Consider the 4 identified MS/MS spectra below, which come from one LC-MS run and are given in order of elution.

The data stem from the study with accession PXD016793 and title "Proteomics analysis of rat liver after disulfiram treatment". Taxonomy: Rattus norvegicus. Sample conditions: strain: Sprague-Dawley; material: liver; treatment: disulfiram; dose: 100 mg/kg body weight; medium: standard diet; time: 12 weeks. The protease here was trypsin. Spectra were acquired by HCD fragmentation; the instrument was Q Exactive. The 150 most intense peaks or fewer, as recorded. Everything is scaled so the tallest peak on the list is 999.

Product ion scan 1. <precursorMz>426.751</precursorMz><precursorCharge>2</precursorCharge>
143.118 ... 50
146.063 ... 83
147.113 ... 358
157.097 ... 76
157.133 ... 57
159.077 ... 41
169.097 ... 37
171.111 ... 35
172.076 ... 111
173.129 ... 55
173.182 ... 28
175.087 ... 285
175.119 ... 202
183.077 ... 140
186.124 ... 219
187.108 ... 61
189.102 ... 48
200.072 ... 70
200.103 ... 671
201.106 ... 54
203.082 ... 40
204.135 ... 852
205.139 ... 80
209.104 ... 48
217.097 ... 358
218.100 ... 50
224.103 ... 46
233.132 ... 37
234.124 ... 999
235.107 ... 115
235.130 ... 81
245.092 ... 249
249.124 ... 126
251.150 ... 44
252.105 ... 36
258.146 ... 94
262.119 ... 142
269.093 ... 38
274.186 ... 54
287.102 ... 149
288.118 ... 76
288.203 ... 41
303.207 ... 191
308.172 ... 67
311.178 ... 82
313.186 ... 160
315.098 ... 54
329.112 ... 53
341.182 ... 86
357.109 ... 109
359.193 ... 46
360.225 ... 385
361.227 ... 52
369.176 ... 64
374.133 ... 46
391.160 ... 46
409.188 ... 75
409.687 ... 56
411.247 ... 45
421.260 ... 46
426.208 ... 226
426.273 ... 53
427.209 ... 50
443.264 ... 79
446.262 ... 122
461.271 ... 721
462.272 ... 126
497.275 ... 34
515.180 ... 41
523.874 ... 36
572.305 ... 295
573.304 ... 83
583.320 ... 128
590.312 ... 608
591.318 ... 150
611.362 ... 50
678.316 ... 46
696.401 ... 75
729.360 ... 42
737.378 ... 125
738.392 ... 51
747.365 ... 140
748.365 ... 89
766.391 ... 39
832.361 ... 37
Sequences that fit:
  GVIHGLEK: highly likely
Modifications: none
Elemental formula: C38H65N11O11
Calculated monoisotopic mass: 851.4865 Da
Matched intensity: 7%
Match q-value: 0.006
Assigned peaks:
- 147.113: y_1
- 446.262: y_4
- 583.320: y_5
- 696.401: y_6
- 157.097: b_2
- 258.146: y_2-H2O

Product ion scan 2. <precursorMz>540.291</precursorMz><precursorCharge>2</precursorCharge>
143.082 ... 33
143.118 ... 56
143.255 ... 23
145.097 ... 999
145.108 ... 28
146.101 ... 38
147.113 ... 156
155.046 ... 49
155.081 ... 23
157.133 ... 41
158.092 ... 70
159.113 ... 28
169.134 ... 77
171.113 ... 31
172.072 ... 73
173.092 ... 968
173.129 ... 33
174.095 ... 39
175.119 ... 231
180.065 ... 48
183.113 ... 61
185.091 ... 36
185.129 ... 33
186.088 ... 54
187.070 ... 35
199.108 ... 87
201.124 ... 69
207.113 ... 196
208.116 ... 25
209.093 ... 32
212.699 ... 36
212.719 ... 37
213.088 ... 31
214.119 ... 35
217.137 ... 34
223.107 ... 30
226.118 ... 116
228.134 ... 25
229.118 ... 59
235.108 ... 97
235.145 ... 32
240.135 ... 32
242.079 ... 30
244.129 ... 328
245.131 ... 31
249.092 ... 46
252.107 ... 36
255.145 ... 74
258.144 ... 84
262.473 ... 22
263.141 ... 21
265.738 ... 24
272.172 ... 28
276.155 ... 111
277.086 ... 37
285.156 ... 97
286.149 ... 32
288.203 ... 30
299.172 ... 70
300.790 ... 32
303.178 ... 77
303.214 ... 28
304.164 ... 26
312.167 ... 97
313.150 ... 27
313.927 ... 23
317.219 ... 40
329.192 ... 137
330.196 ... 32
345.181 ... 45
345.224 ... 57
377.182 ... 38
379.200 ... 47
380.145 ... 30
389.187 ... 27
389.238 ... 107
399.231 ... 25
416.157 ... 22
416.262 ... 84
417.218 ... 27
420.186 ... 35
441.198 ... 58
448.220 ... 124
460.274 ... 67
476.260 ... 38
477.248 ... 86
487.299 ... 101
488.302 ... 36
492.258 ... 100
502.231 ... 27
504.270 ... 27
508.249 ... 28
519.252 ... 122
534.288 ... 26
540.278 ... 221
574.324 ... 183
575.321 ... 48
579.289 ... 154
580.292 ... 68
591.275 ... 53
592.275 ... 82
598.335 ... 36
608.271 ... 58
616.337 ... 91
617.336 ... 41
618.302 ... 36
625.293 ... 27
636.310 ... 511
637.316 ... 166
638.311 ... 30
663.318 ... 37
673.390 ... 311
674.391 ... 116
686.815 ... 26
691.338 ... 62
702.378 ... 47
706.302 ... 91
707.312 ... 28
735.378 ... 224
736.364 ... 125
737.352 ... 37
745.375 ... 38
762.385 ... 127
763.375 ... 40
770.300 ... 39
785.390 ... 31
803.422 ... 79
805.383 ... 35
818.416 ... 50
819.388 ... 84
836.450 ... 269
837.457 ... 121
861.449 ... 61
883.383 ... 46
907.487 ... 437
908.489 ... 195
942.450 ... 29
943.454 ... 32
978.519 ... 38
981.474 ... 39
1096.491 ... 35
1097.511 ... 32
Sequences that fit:
  TAAYVNAIEK: almost certain
Modifications: none
Elemental formula: C48H78N12O16
Calculated monoisotopic mass: 1078.5659 Da
Matched intensity: 48%
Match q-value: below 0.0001
Assigned peaks:
- 147.113: y_1
- 276.155: y_2
- 389.238: y_3
- 460.274: y_4
- 574.324: y_5
- 673.390: y_6
- 836.450: y_7
- 907.487: y_8
- 978.519: y_9
- 173.092: b_2
- 244.129: b_3
- 691.338: b_7
- 258.144: y_2-H2O
- 155.081: b_2-H2O
- 226.118: b_3-H2O
- 389.187: b_4-H2O
- 145.097: a_2
- 143.082: int. AA
- 157.133: int. AI-CO
- 158.092: int. NA-CO
- 185.129: int. AI
- 186.088: int. NA
- 207.113: int. AY-CO
- 214.119: int. VN
- 235.108: int. AY
- 285.156: int. VNA
- 299.172: int. NAI
- 377.182: int. YVN
- 448.220: int. AYVN
- 146.101: a_2+i
- 174.095: b_2+i
- 208.116: int. AY-CO+i
- 245.131: b_3+i
- 674.391: y_6+i
- 837.457: y_7+i
- 908.489: y_8+i
Probably mixed in: IDKTDYM[Oxidation]VGSYGPR [z=3] - y_1 175.119, b_2 229.118, y_2 272.172, y_3 329.192, y_4 492.258, y_5 579.289, y_6 636.310, y_7 735.378, b_7 883.383

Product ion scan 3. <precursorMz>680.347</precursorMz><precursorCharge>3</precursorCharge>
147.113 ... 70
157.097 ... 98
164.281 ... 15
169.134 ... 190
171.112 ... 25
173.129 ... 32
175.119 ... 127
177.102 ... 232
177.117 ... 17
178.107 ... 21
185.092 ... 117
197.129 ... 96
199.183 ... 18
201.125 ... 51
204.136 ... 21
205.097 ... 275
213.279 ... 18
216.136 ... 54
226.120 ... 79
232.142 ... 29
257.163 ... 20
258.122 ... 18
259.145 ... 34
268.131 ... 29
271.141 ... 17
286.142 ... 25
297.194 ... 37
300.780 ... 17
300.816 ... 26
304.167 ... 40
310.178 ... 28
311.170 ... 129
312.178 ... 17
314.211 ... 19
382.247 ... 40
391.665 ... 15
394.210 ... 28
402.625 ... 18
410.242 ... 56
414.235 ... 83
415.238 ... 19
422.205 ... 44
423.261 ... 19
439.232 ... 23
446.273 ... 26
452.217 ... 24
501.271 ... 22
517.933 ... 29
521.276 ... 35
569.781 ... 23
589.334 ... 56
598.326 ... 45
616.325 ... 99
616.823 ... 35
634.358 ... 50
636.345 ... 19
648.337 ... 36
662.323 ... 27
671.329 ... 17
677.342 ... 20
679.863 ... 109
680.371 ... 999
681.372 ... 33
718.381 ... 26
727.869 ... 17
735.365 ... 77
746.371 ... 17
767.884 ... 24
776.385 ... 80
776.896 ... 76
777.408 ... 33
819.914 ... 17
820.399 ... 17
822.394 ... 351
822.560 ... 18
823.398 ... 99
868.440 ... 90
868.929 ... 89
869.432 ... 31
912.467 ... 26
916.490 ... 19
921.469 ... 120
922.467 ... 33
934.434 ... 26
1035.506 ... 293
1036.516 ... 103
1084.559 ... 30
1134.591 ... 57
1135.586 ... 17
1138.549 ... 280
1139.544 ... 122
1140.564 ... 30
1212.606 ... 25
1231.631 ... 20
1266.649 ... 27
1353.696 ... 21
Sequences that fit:
  GFVPSPTSKPEGHESLVDR: almost certain
Modifications: none
Elemental formula: C89H139N25O30
Calculated monoisotopic mass: 2038.0120 Da
Matched intensity: 27%
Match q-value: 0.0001
Assigned peaks:
- 175.119: y_1
- 589.334: y_5
- 718.381: y_6
- 912.467: y_8
- 1138.549: y_10
- 569.781: y_10^2
- 1266.649: y_11
- 1353.696: y_12
- 677.342: y_12^2
- 727.869: y_13^2
- 776.385: y_14^2
- 819.914: y_15^2
- 868.440: y_16^2
- 205.097: b_2
- 304.167: b_3
- 767.884: y_14-NH3^2
- 177.102: a_2
- 268.131: int. SPT-H2O
- 286.142: int. SPT
- 414.235: int. PTSK
- 598.326: int. PSPTSK
- 178.107: a_2+i
- 415.238: int. PTSK+i
- 1139.544: y_10+i

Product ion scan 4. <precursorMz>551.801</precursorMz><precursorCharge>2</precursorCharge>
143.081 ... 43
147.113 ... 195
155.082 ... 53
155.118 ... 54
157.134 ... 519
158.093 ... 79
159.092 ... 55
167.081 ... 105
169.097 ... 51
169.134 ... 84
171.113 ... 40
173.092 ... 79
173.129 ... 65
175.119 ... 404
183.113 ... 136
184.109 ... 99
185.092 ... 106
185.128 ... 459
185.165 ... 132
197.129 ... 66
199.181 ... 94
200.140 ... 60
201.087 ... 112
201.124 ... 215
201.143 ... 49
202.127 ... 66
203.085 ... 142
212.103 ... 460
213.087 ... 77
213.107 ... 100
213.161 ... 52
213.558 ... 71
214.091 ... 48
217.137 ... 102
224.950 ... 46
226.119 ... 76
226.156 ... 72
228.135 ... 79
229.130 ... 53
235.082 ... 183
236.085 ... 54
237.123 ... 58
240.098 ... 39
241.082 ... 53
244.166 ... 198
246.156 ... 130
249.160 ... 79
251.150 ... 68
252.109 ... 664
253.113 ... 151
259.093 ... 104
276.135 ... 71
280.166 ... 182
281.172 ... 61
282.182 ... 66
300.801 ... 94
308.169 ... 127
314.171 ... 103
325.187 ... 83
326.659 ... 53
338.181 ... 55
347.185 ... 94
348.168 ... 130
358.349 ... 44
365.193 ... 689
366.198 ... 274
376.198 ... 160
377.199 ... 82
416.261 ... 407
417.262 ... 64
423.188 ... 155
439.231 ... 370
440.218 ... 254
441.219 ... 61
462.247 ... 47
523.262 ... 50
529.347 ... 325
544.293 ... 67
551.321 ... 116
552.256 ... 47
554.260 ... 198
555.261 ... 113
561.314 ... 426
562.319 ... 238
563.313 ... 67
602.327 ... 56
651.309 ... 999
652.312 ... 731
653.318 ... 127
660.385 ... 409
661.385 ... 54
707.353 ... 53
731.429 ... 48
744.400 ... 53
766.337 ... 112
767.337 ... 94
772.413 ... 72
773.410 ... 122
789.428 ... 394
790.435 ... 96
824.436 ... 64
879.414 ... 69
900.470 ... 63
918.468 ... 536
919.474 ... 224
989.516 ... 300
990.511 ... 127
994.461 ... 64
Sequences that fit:
  LAEEMLGLAR: almost certain
Modifications: none
Elemental formula: C47H83N13O15S
Calculated monoisotopic mass: 1101.5852 Da
Matched intensity: 28%
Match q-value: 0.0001
Assigned peaks:
- 175.119: y_1
- 246.156: y_2
- 416.261: y_4
- 529.347: y_5
- 660.385: y_6
- 789.428: y_7
- 918.468: y_8
- 989.516: y_9
- 185.128: b_2
- 314.171: b_3
- 158.093: y_1-NH3
- 229.130: y_2-NH3
- 157.134: a_2
- 417.262: y_4+i
- 661.385: y_6+i
- 790.435: y_7+i
- 919.474: y_8+i
- 990.511: y_9+i
Probably mixed in: NHLPVPNLDPDTYR [z=3] - b_2 252.109, y_2 338.181, b_3 365.193, y_3 439.231, b_4 462.247, y_4 554.260, b_5 561.314, y_5 651.309, y_6 766.337, b_7 772.413, y_7 879.414